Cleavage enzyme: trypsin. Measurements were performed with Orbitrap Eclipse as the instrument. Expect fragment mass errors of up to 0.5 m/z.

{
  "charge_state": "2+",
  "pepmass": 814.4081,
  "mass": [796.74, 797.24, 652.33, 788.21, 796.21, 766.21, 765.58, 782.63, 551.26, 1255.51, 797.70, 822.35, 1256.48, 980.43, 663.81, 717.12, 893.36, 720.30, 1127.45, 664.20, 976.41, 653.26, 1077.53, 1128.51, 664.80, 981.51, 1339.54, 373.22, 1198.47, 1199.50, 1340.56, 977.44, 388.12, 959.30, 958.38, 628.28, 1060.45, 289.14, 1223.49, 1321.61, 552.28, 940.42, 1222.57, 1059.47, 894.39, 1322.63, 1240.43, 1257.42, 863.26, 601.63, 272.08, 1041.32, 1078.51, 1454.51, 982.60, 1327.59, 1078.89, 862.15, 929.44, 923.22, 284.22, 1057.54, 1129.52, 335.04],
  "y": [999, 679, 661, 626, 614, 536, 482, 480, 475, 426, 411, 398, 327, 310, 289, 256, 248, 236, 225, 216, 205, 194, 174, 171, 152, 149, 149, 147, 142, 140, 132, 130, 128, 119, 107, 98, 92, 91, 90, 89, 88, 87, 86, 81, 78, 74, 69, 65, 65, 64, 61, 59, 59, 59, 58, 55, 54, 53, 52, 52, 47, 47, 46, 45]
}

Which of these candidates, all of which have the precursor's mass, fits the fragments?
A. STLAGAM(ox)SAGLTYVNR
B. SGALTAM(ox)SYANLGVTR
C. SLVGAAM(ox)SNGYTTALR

A
b and y ion matches: 20 for A, 4 for B and 4 for C.

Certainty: near certain
Interpreted peaks: 272.08: y2-NH3, 284.22: b3-H2O, 289.14: y2, 373.22: b4, 388.12: y3, 551.26: y4, 552.28: y4 isotope, 628.28: y12 2+, 652.33: y5, 653.26: y5 isotope, 663.81: y13 2+, 720.30: y14 2+, 788.21: b9-H2O, 822.35: y7, 863.26: b10, 893.36: y8, 894.39: y8 isotope, 958.38: b11-H2O, 976.41: b11, 977.44: b11 isotope, 980.43: y9, 981.51: y9 isotope, 1059.47: b12-H2O, 1077.53: b12, 1078.51: b12 isotope, 1127.45: y10, 1128.51: y10 isotope, 1198.47: y11, 1222.57: b13-H2O, 1240.43: b13, 1255.51: y12, 1256.48: y12 isotope, 1321.61: b14-H2O, 1322.63: b14-H2O isotope, 1339.54: b14, 1340.56: b14 isotope